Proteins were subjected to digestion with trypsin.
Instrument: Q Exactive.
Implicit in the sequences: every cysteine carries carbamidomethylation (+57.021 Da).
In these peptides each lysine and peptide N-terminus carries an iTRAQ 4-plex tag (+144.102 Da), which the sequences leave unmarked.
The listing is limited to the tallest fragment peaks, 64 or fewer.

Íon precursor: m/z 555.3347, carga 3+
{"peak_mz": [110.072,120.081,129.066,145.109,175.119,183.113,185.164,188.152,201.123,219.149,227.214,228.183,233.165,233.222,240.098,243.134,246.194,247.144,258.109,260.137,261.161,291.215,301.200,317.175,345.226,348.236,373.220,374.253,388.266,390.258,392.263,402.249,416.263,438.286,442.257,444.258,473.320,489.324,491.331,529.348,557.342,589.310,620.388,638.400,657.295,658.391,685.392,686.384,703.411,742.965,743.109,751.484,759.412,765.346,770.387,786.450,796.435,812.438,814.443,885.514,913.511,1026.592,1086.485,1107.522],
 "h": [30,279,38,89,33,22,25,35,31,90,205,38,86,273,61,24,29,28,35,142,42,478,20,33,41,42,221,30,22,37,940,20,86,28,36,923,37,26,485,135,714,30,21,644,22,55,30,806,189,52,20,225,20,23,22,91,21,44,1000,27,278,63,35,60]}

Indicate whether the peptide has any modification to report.
Yes, record deamidation on N1.

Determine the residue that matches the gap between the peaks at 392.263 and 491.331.
That is a gap of 99.068, so it matches valine (V) (residue mass 99.068).

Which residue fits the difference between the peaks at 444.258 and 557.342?
Here the gap is 113.084, a match for leucine or isoleucine (L/I) with its residue mass of 113.084.

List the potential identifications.
N[Deamidated]LALEQVLFVTK, probability 0.99

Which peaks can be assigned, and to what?
y1 = 291.215 | y2 = 392.263 | y3 = 491.331 | y4 = 638.400 | y5 = 751.484 | b1 = 260.137 | b2 = 373.220 | b3 = 444.258 | b4 = 557.342 | b5 = 686.384 | b6 = 814.443 | b7 = 913.511 | b8 = 1026.592 | y2-H2O = 374.253 | y3-H2O = 473.320 | y4-H2O = 620.388 | b6-H2O = 796.435 | a2 = 345.226 | a3 = 416.263 | a4 = 529.348 | a5 = 658.391 | a6 = 786.450 | a7 = 885.514 | int. VT-H2O = 183.113 | int. VT = 201.123 | int. FV-CO = 219.149 | int. LF-CO = 233.165 | int. EQ-H2O = 240.098 | int. LE = 243.134 | int. FV = 247.144 | int. EQ = 258.109 | int. LF = 261.161 | imm F = 120.081 | cleaved tag = 145.109